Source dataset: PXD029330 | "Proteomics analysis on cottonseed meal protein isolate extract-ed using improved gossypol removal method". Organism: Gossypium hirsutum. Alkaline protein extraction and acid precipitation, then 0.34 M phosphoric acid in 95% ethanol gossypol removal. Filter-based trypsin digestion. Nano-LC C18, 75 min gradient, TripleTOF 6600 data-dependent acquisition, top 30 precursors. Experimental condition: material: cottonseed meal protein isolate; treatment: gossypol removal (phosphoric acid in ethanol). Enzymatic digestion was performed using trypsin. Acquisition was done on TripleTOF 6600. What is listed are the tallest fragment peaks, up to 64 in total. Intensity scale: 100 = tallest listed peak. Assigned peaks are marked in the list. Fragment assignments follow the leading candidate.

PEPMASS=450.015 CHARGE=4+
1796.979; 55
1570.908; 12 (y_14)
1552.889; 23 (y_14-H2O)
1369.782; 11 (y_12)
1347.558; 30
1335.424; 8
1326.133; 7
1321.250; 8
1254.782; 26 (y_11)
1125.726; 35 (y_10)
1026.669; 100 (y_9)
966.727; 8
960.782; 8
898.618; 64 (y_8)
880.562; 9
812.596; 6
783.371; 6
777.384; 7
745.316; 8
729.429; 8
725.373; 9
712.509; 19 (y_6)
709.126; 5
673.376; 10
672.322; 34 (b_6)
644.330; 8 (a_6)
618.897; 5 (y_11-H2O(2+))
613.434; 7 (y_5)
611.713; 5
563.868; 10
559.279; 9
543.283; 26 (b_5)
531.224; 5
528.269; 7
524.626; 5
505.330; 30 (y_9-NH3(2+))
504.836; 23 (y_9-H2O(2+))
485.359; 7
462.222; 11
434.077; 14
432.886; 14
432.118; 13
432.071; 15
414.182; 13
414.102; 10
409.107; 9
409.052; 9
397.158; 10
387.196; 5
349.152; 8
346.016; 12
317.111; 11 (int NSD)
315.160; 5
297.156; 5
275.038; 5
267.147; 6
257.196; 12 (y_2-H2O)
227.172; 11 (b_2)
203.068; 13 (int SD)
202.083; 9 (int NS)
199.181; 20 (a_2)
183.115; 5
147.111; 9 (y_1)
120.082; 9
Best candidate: IINSDEVQSVVKPIKK - 99%
Mods: none | Chemical formula: C80H141N21O25 | Monoisotopic mass: 1796.0407 Da | Share of listed intensity explained: 55% | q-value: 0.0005 | Neutral mass: 1796.031 Da | Order not shown by the fragments: N3-S4, S9-V10, K12-K15